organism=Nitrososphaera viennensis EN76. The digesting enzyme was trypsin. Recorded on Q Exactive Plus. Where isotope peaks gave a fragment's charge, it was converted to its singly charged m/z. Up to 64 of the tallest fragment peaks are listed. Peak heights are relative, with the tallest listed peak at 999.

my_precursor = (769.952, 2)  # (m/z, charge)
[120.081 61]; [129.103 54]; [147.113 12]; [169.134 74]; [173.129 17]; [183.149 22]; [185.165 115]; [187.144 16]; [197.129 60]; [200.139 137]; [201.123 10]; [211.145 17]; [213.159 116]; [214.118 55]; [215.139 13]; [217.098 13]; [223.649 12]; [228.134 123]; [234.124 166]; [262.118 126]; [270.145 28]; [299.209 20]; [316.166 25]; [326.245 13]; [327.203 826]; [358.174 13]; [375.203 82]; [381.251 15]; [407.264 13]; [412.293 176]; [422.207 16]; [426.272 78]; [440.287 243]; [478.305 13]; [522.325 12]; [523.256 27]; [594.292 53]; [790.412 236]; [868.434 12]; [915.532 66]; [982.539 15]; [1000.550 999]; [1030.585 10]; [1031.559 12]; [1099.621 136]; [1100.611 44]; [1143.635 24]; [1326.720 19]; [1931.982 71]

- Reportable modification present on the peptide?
  The answer is no.

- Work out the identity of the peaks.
  - y1, 147.113
- y4, 422.207
- y5, 523.256
- y6, 594.292
- y8, 790.412
- y10, 1000.550
- y11, 1099.621
- b2, 213.159
- b3, 327.203
- b4, 440.287
- y1-H2O, 129.103
- y10-H2O, 982.539
- b5-NH3, 522.325
- a2, 185.165
- a3, 299.209
- a4, 412.293
- VP-CO internal, 169.134
- PL-CO internal, 183.149
- VP internal, 197.129
- NI-CO internal, 200.139
- PL internal, 211.145
- VN internal, 214.118
- NI internal, 228.134
- LPVA internal, 381.251
- VPLP internal, 407.264
- VNIV internal, 426.272
- PLPVA internal, 478.305

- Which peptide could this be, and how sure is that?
  IVNIVPLPVATSGMK
Estimated confidence: very high

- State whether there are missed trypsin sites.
  It has none.

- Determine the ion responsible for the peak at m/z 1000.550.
  The peak at m/z 1000.550 is assigned to y10, which represents the last 10 residues (PLPVATSGMK), charge 1+.

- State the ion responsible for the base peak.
  m/z: 1000.550 | Ion: y10 | Description: the last 10 residues (PLPVATSGMK), charge 1+

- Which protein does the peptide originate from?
  Putative arsenical pump-driving ATPase ArsA (arsA, A0A060HJ98), residues 360 to 374.